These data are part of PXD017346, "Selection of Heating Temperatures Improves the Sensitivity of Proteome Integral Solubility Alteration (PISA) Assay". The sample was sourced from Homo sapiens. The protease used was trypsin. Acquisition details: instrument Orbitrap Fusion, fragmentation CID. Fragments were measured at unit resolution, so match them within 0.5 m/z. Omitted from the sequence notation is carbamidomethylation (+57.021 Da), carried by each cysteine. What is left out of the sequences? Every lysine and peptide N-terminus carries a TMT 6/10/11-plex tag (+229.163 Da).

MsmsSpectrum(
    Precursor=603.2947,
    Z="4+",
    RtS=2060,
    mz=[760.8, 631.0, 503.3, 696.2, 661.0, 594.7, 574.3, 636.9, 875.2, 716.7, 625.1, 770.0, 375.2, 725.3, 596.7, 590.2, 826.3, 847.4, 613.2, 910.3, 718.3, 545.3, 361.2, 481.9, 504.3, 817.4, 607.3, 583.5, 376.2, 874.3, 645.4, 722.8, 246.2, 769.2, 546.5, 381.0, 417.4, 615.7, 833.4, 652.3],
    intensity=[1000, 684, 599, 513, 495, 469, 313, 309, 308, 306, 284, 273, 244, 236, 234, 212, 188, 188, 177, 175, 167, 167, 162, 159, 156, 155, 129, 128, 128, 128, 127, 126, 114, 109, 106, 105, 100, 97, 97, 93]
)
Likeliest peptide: MPPYDEQTQAFIDAAQEAR, probability 99%
Mods: only the fixed ones
Theoretical neutral mass: 2409.1474 Da
Peak labels:
m/z 246.2: y2
m/z 375.2: y3
m/z 503.3: y4
m/z 574.3: y5
m/z 645.4: y6
m/z 661.0: y12++
m/z 847.4: y15++
m/z 361.2: b1
m/z 718.3: b4
m/z 833.4: b5
m/z 696.2: b10++
m/z 504.3: y4 iso1